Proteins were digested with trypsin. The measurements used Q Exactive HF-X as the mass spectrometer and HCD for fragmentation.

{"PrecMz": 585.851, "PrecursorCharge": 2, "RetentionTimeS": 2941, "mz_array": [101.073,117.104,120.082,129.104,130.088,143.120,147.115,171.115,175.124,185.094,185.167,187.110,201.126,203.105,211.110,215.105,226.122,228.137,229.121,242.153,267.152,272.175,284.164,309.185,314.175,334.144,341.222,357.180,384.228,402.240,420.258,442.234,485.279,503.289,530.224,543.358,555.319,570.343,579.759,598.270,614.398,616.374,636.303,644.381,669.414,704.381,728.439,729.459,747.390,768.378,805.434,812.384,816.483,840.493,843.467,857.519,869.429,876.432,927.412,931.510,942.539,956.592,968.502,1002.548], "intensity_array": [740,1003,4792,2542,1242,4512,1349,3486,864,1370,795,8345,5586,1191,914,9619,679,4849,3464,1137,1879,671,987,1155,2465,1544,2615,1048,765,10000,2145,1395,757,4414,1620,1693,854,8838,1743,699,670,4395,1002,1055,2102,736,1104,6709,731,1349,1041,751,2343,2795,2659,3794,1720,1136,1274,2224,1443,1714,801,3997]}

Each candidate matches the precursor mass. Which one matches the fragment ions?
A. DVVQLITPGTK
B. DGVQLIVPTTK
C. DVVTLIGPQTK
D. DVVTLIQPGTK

Choice A (DVVQLITPGTK). The number of matched b and y ions is 11 for A, 1 for B, 5 for C and 6 for D.

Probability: 0.99
Interpreted peaks:
402.240 y(4)
215.105 b(2)
187.110 a(2)
729.459 y(7)
228.137 int(VQ)
503.289 y(5)
616.374 y(6)
857.519 y(8)
840.493 y(8)-17
341.222 int(VQL)
129.104 y(1)-18
314.175 b(3)
420.258 y(8)-18^2
956.592 y(9)
442.234 b(4)
147.115 y(1)
130.088 y(1)-17
555.319 b(5)
384.228 y(4)-18
485.279 y(5)-18
101.073 immonium Q
Probably co-isolated: AVADFVPLNAR [z=2] - b(2) 171.115, b(3) 242.153, b(4) 357.180, y(5) 570.343, y(6) 669.414, y(7) 816.483, y(8) 931.510, y(9) 1002.548